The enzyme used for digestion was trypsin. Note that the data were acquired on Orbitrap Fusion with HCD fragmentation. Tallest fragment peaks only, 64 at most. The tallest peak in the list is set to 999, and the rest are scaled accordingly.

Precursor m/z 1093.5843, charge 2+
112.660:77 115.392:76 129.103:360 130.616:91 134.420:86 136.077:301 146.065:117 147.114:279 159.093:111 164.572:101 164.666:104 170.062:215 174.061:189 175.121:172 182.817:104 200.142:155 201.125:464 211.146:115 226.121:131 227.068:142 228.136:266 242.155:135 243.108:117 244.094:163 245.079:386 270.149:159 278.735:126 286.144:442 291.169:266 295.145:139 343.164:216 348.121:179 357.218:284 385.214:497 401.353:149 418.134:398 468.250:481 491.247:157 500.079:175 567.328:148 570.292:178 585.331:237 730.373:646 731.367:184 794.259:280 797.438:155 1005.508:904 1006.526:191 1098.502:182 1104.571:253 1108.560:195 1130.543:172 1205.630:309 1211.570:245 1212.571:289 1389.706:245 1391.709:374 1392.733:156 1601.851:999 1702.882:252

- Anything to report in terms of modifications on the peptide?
  Negative.

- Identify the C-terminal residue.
  R (arginine).

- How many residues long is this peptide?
  Peptide length = 19 residues.

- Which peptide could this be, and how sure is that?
  VADVVTPLWTVPYAEQLER
Assignment confidence: 90%

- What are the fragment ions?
  136.077 Imm-Y, 159.093 Imm-W, 175.121 y1, 286.144 b3, 357.218 a4, 385.214 b4, 585.331 b6, 1005.508 y8, 1104.571 y9, 1205.630 y10, 1391.709 y11, 1601.851 y13, 1702.882 y14

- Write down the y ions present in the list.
  y1, y8, y9, y10, y11, y13 and y14.

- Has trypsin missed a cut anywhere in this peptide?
  There are none.

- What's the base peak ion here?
  Peak at m/z 1601.851, assigned y13: the last 13 residues (PLWTVPYAEQLER), charge 1+.